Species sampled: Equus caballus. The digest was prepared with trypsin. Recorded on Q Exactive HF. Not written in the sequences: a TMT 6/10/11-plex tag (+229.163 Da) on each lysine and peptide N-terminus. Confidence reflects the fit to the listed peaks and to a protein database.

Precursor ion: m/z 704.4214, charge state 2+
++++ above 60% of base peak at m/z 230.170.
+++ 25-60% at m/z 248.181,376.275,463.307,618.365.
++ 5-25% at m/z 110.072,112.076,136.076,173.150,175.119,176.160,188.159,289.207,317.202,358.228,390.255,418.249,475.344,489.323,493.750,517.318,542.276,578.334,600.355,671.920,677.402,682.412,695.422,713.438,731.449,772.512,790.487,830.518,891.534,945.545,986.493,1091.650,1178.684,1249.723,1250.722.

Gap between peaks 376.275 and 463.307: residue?
The spacing comes out at 87.032. That corresponds to serine (S), residue mass 87.032.

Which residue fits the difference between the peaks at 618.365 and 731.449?
Observed difference: 113.084. Matching residue: leucine or isoleucine (L/I). Residue mass: 113.084.

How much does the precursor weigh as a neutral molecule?
M = (m/z − 1.00728) × 2 = 1406.828 Da.

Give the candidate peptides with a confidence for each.
STVTIVDSK
Match confidence: very strong, 99%
Alternative assignments: -

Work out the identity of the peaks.
230.170,cleaved tag
289.207,a1
317.202,b1
376.275,y1
390.255,a2
418.249,b2
463.307,y2
489.323,a3
517.318,b3
578.334,y3
600.355,b4-18
618.365,b4
677.402,y4
695.422,precursor-18^2
713.438,b5-18
731.449,b5
790.487,y5
830.518,b6
891.534,y6
945.545,b7
1091.650,y8

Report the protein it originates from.
Titin (TTN, A0A5F5PKC5), residues 14636 to 14644.